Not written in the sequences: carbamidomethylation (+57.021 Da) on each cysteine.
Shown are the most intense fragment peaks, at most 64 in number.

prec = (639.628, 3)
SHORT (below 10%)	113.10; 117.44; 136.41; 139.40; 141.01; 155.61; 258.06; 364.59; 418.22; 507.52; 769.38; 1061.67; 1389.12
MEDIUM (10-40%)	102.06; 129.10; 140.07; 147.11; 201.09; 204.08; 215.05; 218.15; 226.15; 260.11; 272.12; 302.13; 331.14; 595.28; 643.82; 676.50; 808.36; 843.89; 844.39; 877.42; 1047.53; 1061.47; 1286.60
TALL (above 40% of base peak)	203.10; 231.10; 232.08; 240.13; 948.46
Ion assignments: 147.11 y1+ +K; 218.15 y2+ +A; 418.22 y4+ +AE; 1061.47 y10+; 595.28 y11++ +K; 1286.60 y12+ +P; 643.82 y12++; 808.36 y15++ +EAE; 843.89 y16++ +A; 231.10 b2+ +TE; 302.13 b3+ +A; 129.10 y1-H2O+; 203.10 a2+; 272.12 int(AEA); 102.06 imm(E); 844.39 y16++ 13C
Rank 1: TEAEAEPKAEAENEAEAK - probable
Share of listed intensity explained: 49%
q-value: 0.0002
Taxon: Mus musculus
Observed mass: 1915.862 Da
Stretches of unproven order: T1-E2, E4-E6, A9-E14, A15-E16
Probably mixed in: ACVAGTSDAEAVK, charge 2, m/z 639.80; its peaks: 232.08 b2+; 331.14 b3+; 877.42 y9+; 948.46 y10+; 1047.53 y11+

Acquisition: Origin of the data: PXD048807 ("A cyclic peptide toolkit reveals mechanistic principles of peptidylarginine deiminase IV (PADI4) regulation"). Species sampled: Mus musculus. Sample conditions: strain: E14 mouse embryonic stem cells; material: cell lysate; genotype: stable expression of human PADI4; extract: cyclic peptide pull-down. Protein cleavage by trypsin. Acquired on Q Exactive with HCD.